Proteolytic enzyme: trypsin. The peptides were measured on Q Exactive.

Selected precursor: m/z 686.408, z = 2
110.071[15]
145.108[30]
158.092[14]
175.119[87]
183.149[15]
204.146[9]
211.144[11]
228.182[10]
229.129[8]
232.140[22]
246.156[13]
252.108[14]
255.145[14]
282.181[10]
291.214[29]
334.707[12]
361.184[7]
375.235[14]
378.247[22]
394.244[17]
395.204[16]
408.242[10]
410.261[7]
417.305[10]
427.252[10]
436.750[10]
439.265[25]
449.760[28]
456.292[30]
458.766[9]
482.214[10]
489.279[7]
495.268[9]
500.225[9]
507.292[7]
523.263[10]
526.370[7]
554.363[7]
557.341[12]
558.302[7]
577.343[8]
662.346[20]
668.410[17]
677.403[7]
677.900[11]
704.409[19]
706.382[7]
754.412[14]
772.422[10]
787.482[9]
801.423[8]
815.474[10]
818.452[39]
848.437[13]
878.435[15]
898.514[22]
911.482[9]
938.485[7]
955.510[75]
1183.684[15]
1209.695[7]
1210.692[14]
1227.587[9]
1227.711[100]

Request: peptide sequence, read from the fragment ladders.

Precursor m/z 686.408 at 2+ works out to 1370.801 Da neutral mass.

y ladder, read from the C-terminal end, beginning with water plus a proton (19.018):
y1 175.119: +156.101 = R
y2 246.156: +71.037 = A
y4 456.292: +210.136 = maybe L/I + P; order not shown
y5 557.341: +101.049 = T
y6 704.409: +147.068 = F
y7 818.452: +114.043 = N
y8 955.510: +137.058 = H
Spacing between the final y ion and MH+: 416.30 = K(+144.10) with the terminal +144.10

b-ion series, N-terminus onward, starting at 1.007 (a proton):
b1 417.305: +416.298 = K(+144.10) with the terminal +144.10
b2 554.363: +137.058 = H
b3 668.410: +114.047 = N
b4 815.474: +147.064 = F

Together the steps give [iTRAQ4plex]-K[iTRAQ4plex]HNFT{210.136}AR, with each open stretch written as its mass.

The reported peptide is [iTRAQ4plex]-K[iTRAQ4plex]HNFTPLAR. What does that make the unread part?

- PL: calculated 210.137, observed 210.136
Total: 1370.803 Da calculated, 1370.801 Da from the precursor.

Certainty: 0.99
Interpreted peaks: imm. H 110.071, cleaved tag 145.108, y1-NH3 158.092, y1 175.119, int. PL-CO 183.149, int. PL 211.144, y2-NH3 229.129, y2 246.156, int. HN 252.108, int. PLA 282.181, b4++ 408.242, b1 417.305, y4-NH3 439.265, b5-H2O++ 449.760, y4 456.292, b5++ 458.766, int. HNFT 500.225, b6++ 507.292, a2 526.370, b2 554.363, y5 557.341, b3 668.410, precursor-H2O++ 677.403, precursor-NH3++ 677.900, y6 704.409, a4 787.482, y7-NH3 801.423, b4 815.474, y7 818.452, b5-H2O 898.514, y8-NH3 938.485, y8 955.510